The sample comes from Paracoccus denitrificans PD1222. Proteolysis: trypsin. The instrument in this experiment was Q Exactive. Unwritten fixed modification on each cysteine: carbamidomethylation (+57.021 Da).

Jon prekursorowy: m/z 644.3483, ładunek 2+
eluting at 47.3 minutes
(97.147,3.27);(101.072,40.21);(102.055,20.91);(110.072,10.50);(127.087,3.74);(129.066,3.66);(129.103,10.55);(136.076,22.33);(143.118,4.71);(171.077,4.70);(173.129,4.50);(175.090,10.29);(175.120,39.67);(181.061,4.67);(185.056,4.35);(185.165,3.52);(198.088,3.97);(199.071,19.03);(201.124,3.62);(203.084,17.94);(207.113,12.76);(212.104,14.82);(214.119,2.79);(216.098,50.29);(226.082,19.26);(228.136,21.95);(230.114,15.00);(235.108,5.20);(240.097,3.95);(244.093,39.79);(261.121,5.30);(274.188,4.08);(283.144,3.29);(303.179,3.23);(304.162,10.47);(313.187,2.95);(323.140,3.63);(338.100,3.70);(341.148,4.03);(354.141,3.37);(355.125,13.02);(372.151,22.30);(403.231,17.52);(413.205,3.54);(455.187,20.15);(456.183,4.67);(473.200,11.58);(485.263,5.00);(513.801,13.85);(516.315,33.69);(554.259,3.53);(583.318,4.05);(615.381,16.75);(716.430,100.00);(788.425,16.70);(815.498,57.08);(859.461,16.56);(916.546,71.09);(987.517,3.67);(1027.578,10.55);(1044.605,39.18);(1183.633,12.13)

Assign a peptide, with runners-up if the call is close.
NEQTVTVLVER
How sure: 0.99
Runners-up: -

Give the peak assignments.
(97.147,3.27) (unknown);(101.072,40.21) (Q immonium);(102.055,20.91) (E immonium);(110.072,10.50) (unknown);(127.087,3.74) (unknown);(129.066,3.66) (unknown);(129.103,10.55) (unknown);(136.076,22.33) (unknown);(143.118,4.71) (unknown);(171.077,4.70) (unknown);(173.129,4.50) (int. TV-CO);(175.090,10.29) (unknown);(175.120,39.67) (y1);(181.061,4.67) (unknown);(185.056,4.35) (unknown);(185.165,3.52) (unknown);(198.088,3.97) (unknown);(199.071,19.03) (unknown);(201.124,3.62) (int. TV);(203.084,17.94) (unknown);(207.113,12.76) (unknown);(212.104,14.82) (int. QT-H2O);(214.119,2.79) (unknown);(216.098,50.29) (a2);(226.082,19.26) (b2-H2O);(228.136,21.95) (unknown);(230.114,15.00) (int. QT);(235.108,5.20) (unknown);(240.097,3.95) (unknown);(244.093,39.79) (b2);(261.121,5.30) (unknown);(274.188,4.08) (unknown);(283.144,3.29) (unknown);(303.179,3.23) (unknown);(304.162,10.47) (y2);(313.187,2.95) (unknown);(323.140,3.63) (unknown);(338.100,3.70) (unknown);(341.148,4.03) (unknown);(354.141,3.37) (b3-H2O);(355.125,13.02) (b3-NH3);(372.151,22.30) (b3);(403.231,17.52) (y3);(413.205,3.54) (unknown);(455.187,20.15) (b4-H2O);(456.183,4.67) (unknown);(473.200,11.58) (b4);(485.263,5.00) (unknown);(513.801,13.85) (y9-H2O++);(516.315,33.69) (y4);(554.259,3.53) (b5-H2O);(583.318,4.05) (unknown);(615.381,16.75) (y5);(716.430,100.00) (y6);(788.425,16.70) (unknown);(815.498,57.08) (y7);(859.461,16.56) (unknown);(916.546,71.09) (y8);(987.517,3.67) (unknown);(1027.578,10.55) (y9-NH3);(1044.605,39.18) (y9);(1183.633,12.13) (unknown)
Further peaks fit a co-eluting peptide: AMVQAASEVVAGR [z=2] - b2 203.084, y3 303.179, y8 788.425, y9 859.461, y10 987.517